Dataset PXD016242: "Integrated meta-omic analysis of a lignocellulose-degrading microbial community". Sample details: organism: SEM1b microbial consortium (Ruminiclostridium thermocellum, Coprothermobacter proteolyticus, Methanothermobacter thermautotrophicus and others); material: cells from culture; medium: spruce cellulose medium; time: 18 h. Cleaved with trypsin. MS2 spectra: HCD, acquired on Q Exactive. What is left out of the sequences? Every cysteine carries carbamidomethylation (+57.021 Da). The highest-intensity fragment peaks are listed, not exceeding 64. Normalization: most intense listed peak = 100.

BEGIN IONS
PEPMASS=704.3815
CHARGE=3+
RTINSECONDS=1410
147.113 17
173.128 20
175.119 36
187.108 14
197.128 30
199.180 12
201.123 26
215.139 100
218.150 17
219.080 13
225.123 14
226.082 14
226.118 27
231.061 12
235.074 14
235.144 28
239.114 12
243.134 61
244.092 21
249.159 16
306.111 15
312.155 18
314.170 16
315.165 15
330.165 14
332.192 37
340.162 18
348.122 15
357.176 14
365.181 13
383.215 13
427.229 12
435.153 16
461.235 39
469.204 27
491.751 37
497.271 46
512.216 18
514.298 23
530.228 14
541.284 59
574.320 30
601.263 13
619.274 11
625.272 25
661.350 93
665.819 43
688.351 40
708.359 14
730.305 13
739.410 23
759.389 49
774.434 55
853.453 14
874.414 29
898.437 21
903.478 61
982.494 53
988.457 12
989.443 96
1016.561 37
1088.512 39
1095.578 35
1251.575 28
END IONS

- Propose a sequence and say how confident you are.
  KVTANPQNELLEISIENAK, almost certain, 99%

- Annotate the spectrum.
  y1 = 147.113, y2-17 = 201.123, y2 = 218.150, internal EIS-18 = 312.155, y3-17 = 315.165, internal EIS = 330.165, y3 = 332.192, internal NPQ = 340.162, internal NEL = 357.176, b8^2 = 427.229, y4 = 461.235, internal PQNE = 469.204, b9^2 = 491.751, b5-17 = 497.271, b5 = 514.298, y5 = 574.320, y6 = 661.350, b7 = 739.410, y7 = 774.434, b8 = 853.453, y8 = 903.478, b9 = 982.494, y9 = 1016.561, b10 = 1095.578

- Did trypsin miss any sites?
  1 missed, following K1.

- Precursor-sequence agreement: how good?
  The deviation from the calculated m/z of 704.3829 is -2.0 ppm.